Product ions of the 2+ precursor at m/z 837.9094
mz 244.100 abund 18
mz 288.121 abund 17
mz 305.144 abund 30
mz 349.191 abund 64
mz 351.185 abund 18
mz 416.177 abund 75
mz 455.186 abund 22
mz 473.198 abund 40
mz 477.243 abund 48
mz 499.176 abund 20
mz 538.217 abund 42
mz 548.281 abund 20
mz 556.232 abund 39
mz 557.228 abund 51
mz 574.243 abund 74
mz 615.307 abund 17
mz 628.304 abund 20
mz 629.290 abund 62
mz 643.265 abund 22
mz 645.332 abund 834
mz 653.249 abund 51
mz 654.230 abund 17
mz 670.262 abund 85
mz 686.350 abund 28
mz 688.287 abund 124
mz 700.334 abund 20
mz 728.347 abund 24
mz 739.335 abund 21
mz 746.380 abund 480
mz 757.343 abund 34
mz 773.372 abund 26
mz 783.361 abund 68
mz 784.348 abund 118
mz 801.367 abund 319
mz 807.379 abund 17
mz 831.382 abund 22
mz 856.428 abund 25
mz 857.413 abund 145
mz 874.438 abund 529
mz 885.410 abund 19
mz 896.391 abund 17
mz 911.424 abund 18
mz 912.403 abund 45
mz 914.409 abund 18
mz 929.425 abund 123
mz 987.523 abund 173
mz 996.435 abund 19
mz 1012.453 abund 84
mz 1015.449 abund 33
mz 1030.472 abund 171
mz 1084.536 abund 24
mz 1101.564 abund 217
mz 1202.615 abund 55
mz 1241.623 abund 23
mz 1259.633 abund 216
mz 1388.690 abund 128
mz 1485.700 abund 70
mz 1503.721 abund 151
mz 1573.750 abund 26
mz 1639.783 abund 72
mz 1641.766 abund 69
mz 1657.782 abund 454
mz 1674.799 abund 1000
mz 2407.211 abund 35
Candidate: TADQGTNIQTPAQMAK
Chance of being right: 0.99
Also possible: n/a
Modified residues: none
Error: -0.0 ppm
Protein match: Fumarate reductase iron-sulfur subunit (frdB, P0AC49)
Organism: Escherichia coli
Observed mass: 1673.804 Da
Order not fixed by the main ion series: A2-D3, M14-K16
What each peak is:
mz 244.100 abund 18 <unknown>
mz 288.121 abund 17 <b3+>
mz 305.144 abund 30 <unknown>
mz 349.191 abund 64 <y3+>
mz 351.185 abund 18 <unknown>
mz 416.177 abund 75 <b4+>
mz 455.186 abund 22 <b5-H2O+>
mz 473.198 abund 40 <b5+>
mz 477.243 abund 48 <y4+>
mz 499.176 abund 20 <unknown>
mz 538.217 abund 42 <unknown>
mz 548.281 abund 20 <y5+>
mz 556.232 abund 39 <b6-H2O+>
mz 557.228 abund 51 <unknown>
mz 574.243 abund 74 <b6+>
mz 615.307 abund 17 <unknown>
mz 628.304 abund 20 <y6-NH3+>
mz 629.290 abund 62 <unknown>
mz 643.265 abund 22 <unknown>
mz 645.332 abund 834 <y6+>
mz 653.249 abund 51 <unknown>
mz 654.230 abund 17 <unknown>
mz 670.262 abund 85 <unknown>
mz 686.350 abund 28 <unknown>
mz 688.287 abund 124 <b7+>
mz 700.334 abund 20 <unknown>
mz 728.347 abund 24 <unknown>
mz 739.335 abund 21 <unknown>
mz 746.380 abund 480 <y7+>
mz 757.343 abund 34 <unknown>
mz 773.372 abund 26 <a8+>
mz 783.361 abund 68 <b8-H2O+>
mz 784.348 abund 118 <b8-NH3+>
mz 801.367 abund 319 <b8+>
mz 807.379 abund 17 <unknown>
mz 831.382 abund 22 <unknown>
mz 856.428 abund 25 <y8-H2O+>
mz 857.413 abund 145 <y8-NH3+>
mz 874.438 abund 529 <y8+>
mz 885.410 abund 19 <unknown>
mz 896.391 abund 17 <unknown>
mz 911.424 abund 18 <b9-H2O+>
mz 912.403 abund 45 <b9-NH3+>
mz 914.409 abund 18 <unknown>
mz 929.425 abund 123 <b9+>
mz 987.523 abund 173 <y9+>
mz 996.435 abund 19 <unknown>
mz 1012.453 abund 84 <b10-H2O+>
mz 1015.449 abund 33 <unknown>
mz 1030.472 abund 171 <b10+>
mz 1084.536 abund 24 <y10-NH3+>
mz 1101.564 abund 217 <y10+>
mz 1202.615 abund 55 <y11+>
mz 1241.623 abund 23 <y12-H2O+>
mz 1259.633 abund 216 <y12+>
mz 1388.690 abund 128 <unknown>
mz 1485.700 abund 70 <y14-NH3+>
mz 1503.721 abund 151 <unknown>
mz 1573.750 abund 26 <y15+>
mz 1639.783 abund 72 <unknown>
mz 1641.766 abund 69 <unknown>
mz 1657.782 abund 454 <unknown>
mz 1674.799 abund 1000 <parent+>
mz 2407.211 abund 35 <unknown>

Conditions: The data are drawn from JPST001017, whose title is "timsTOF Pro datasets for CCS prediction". Sample organism: Escherichia coli. Tryptic digest of Escherichia coli proteins was fractionated by strong cation exchange (SCX) StageTips and measured on a trapped ion mobility instrument. The data serve to test a model that predicts peptide collision cross section (CCS) values. Conditions of this sample: run type: fraction series; extract: tryptic digest, SCX StageTip fractionation; fraction: SCX fraction 2. Digestion protease: trypsin. Mass spectrometer used: timsTOF Pro.